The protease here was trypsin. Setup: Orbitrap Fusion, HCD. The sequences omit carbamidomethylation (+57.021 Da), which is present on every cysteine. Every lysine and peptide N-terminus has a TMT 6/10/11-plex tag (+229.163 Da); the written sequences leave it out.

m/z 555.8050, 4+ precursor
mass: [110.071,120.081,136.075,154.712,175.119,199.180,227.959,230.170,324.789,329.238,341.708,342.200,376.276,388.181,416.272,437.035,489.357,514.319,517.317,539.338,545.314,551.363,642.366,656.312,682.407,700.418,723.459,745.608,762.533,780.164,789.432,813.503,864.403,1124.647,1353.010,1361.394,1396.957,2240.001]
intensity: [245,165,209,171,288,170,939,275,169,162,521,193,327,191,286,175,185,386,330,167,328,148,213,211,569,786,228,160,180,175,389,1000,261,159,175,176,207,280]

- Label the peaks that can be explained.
  175.119	y1
656.312	y5
864.403	y7
329.238	b1
416.272	b2
545.314	b3
642.366	b4
789.432	b5
388.181	y6-H2O^2
517.317	a3
342.200	internal-LID
110.071	H immonium
120.081	F immonium
230.170	cleaved tag

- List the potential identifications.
  #1 VSEPFLIDLIAHTHQDR, probability 0.99

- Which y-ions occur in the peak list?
  y1, y5 and y7.

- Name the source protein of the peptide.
  Ubiquitin conjugation factor E4 B (Ube4B, Q9VK44), residues 416 to 432.

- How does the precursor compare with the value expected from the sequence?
  The theoretical m/z is 555.8048, which gives an error of +0.3 ppm.